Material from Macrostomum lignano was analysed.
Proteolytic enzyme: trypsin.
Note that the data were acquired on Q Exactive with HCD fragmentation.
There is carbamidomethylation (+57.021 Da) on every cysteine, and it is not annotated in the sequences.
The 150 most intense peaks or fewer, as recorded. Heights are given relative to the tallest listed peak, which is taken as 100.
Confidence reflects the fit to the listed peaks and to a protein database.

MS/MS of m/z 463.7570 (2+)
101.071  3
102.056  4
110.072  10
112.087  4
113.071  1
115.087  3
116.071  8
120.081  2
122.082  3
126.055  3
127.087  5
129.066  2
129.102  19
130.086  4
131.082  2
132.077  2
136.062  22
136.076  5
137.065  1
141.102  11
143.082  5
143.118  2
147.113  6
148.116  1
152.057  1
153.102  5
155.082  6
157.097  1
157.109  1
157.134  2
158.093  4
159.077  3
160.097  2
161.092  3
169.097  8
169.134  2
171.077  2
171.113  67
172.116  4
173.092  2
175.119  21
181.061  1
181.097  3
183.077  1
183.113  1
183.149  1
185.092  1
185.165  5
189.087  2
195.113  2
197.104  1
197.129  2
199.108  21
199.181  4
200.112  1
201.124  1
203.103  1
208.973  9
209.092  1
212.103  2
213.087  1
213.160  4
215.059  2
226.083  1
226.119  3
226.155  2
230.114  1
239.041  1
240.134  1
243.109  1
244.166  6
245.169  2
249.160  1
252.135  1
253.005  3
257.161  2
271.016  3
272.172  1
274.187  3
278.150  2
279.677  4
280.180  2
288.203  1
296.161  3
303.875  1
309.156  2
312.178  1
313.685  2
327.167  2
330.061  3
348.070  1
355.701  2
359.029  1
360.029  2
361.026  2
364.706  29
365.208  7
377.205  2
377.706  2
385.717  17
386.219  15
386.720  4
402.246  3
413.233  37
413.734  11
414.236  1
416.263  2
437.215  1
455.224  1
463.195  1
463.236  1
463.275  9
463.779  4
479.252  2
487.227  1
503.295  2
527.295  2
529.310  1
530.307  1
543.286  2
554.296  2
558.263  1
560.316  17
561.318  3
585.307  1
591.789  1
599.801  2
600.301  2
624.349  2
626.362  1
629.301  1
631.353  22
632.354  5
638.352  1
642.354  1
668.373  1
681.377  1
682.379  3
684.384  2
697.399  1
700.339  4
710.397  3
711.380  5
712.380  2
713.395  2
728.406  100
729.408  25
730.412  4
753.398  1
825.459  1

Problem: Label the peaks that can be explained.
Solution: 175.119 is y1 | 274.187 is y2 | 402.246 is y3 | 503.295 is y4 | 560.316 is y5 | 631.353 is y6 | 728.406 is y7 | 364.706 is y7^2 | 825.459 is y8 | 413.233 is y8^2 | 199.108 is b2 | 296.161 is b3 | 157.109 is y1-H2O | 158.093 is y1-NH3 | 257.161 is y2-NH3 | 543.286 is y5-NH3 | 710.397 is y7-H2O | 711.380 is y7-NH3 | 355.701 is y7-H2O^2 | 181.097 is b2-H2O | 278.150 is b3-H2O | 171.113 is a2 | 129.066 is AG internal | 131.082 is GT-CO internal | 141.102 is PA-CO internal | 159.077 is GT internal | 169.097 is PA internal | 195.113 is PP internal | 212.103 is TQ-H2O internal | 226.119 is PAG internal | 230.114 is TQ internal | 327.167 is PAGT internal | 455.224 is PAGTQ internal | 554.296 is PAGTQV internal | 101.071 is immonium Q | 112.087 is immonium R-NH3 | 172.116 is a2+i | 200.112 is b2+i | 365.208 is y7^2+i | 413.734 is y8^2+i | 414.236 is y8^2+2i | 561.318 is y5+i | 632.354 is y6+i | 712.380 is y7-NH3+i | 729.408 is y7+i | 730.412 is y7+2i

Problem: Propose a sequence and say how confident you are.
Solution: TPPAGTQVR, probability 0.99